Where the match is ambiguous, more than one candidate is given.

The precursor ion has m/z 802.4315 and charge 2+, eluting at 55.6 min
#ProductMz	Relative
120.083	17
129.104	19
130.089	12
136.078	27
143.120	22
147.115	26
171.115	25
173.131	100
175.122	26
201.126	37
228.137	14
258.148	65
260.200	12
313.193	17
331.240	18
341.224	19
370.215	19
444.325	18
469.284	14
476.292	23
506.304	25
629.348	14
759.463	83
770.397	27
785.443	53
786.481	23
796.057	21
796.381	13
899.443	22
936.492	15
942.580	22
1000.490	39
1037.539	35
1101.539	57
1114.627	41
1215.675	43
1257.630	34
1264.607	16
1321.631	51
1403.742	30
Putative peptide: TVGMTGDGVNDILALK
How sure: almost certain
Chemical formula: C68H118N18O24S
Error: +12.3 ppm
Cleavages seen: 10 of 15
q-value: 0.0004
Precursor neutral mass: 1602.848 Da
Identified fragments: a2 173.131; b3 258.148; y12 1215.675; y11 1114.627; b2 201.126; y14 1403.742; y1 147.115; y7 786.481; y9 942.580; y1-18 129.104; y3 331.240; y4 444.325; y2 260.200; y1-17 130.089
Probably co-isolated: GLIGYTTEFM[Oxidation]SLTR (2+, m/z 802.91): b2 171.115; y1 175.122; b4 341.224; y4 476.292; y6 770.397; y7 899.443; y8 1000.490; y9 1101.539; y10 1264.607; y11 1321.631

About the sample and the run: Conditions of this sample: material: bacterial cells; medium: meat simulation medium; time: exponential growth phase. Cleavage enzyme: trypsin. How were the spectra acquired? On Q Exactive HF-X, using HCD.